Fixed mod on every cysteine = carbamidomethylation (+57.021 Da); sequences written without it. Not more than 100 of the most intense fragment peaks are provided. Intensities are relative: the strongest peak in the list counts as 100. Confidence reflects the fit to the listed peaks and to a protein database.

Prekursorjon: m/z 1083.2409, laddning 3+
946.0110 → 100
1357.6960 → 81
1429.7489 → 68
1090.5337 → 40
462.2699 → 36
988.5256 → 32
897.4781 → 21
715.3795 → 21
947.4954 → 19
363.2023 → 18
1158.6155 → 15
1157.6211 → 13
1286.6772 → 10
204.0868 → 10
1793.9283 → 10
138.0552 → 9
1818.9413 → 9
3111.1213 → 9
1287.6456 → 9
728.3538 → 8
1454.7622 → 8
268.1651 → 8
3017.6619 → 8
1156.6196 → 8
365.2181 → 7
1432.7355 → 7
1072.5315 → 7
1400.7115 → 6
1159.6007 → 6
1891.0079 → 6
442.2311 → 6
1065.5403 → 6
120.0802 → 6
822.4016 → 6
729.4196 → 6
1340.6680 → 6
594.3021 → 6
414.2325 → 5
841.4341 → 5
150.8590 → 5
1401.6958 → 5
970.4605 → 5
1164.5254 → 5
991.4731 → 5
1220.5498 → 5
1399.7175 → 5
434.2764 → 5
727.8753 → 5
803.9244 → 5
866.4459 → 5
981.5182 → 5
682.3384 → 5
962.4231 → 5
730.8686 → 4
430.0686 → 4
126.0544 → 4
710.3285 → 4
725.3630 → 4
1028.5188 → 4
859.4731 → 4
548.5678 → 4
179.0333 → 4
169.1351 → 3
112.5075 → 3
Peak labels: 268.1651 int PVA; 363.2023 int APPP; 365.2181 int PVAP; 442.2311 int PSSGL; 462.2699 int PVAPP; 594.3021 b13^2; 715.3795 y14^2; 727.8753 b16^2; 897.4781 y18^2; 946.0110 y19^2; 981.5182 y20^2; 988.5256 y9; 991.4731 b11; 1065.5403 b24-NH3^2; 1072.5315 b12-H2O; 1090.5337 b12; 1157.6211 y24^2; 1158.6155 y11; 1286.6772 b14; 1340.6680 b15-NH3; 1357.6960 b15; 1400.7115 y30-H2O^2; 1429.7489 y14; 1454.7622 b16; 1793.9283 y18; 1818.9413 b20; 1891.0079 y19
Suggested sequence: KLSTTGSSDGGVPVAPPPAVPSSGLPASVMTNIR 90%
Matched intensity: 72% | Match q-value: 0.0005 | Protein match: TSC22 domain family protein 1 (Tsc22d1, P62500) | Protein positions: 261-294 | Organism: Mus musculus | Neutral mass: 3246.701 Da | Stretches of unproven order: K1-G10, P17-V20, P21-S23, G24-L25, P26-R34

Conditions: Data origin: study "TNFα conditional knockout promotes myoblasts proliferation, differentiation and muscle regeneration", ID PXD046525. Sample origin: Mus musculus. Conditions of this sample: material: primary myoblasts; genotype: floxed control (Tnf flox); time: 2 days differentiation; extract: cytoplasmic protein fraction. The protease used was trypsin. For these measurements the instrument was Orbitrap Exploris 480 and fragmentation was done by HCD.